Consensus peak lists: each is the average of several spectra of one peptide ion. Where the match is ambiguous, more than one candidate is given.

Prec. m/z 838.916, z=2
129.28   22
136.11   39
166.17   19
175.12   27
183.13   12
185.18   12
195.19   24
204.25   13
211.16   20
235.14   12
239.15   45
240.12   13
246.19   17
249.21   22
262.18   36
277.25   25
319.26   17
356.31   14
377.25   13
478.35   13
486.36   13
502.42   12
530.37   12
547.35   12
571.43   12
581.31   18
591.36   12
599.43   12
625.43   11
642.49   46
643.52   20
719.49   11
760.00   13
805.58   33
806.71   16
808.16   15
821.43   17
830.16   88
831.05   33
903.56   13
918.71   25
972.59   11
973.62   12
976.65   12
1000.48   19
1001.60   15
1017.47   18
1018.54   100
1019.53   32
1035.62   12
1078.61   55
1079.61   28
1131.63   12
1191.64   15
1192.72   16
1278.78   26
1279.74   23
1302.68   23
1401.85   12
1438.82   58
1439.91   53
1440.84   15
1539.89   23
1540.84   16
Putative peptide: HTC[Carbamidomethyl]SIC[Carbamidomethyl]LYPIIGSR
P(correct): 99%
Other candidates: none in contention
Modifications: carbamidomethylation on C3 and carbamidomethylation on C6; Explained intensity: 55%; Cleavages seen: 11 of 13
What each peak is:
129.28   22 = ?
136.11   39 = imm. Y
166.17   19 = ?
175.12   27 = y(1)+
183.13   12 = ?
185.18   12 = ?
195.19   24 = ?
204.25   13 = ?
211.16   20 = a(2)+
235.14   12 = ?
239.15   45 = b(2)+
240.12   13 = ?
246.19   17 = ?
249.21   22 = ?
262.18   36 = y(2)+
277.25   25 = ?
319.26   17 = y(3)+
356.31   14 = ?
377.25   13 = ?
478.35   13 = ?
486.36   13 = b(4)+
502.42   12 = ?
530.37   12 = ?
547.35   12 = ?
571.43   12 = a(5)+
581.31   18 = b(5)-H2O+
591.36   12 = ?
599.43   12 = b(5)+
625.43   11 = y(6)-NH3+
642.49   46 = y(6)+
643.52   20 = y(6)+ 13C
719.49   11 = ?
760.00   13 = ?
805.58   33 = y(7)+
806.71   16 = y(7)+ 13C
808.16   15 = ?
821.43   17 = ?
830.16   88 = p-H2O++
831.05   33 = ?
903.56   13 = ?
918.71   25 = y(8)+
972.59   11 = ?
973.62   12 = ?
976.65   12 = ?
1000.48   19 = ?
1001.60   15 = ?
1017.47   18 = b(8)-H2O+
1018.54   100 = ?
1019.53   32 = ?
1035.62   12 = b(8)+
1078.61   55 = y(9)+
1079.61   28 = y(9)+ 13C
1131.63   12 = ?
1191.64   15 = y(10)+
1192.72   16 = ?
1278.78   26 = y(11)+
1279.74   23 = y(11)+ 13C
1302.68   23 = ?
1401.85   12 = ?
1438.82   58 = y(12)+
1439.91   53 = y(12)+ 13C
1440.84   15 = ?
1539.89   23 = y(13)+
1540.84   16 = y(13)+ 13C

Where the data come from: The analysed material came from Zea mays. Fragmentation mode: HCD. Fragment m/z values are accurate only to about 0.5.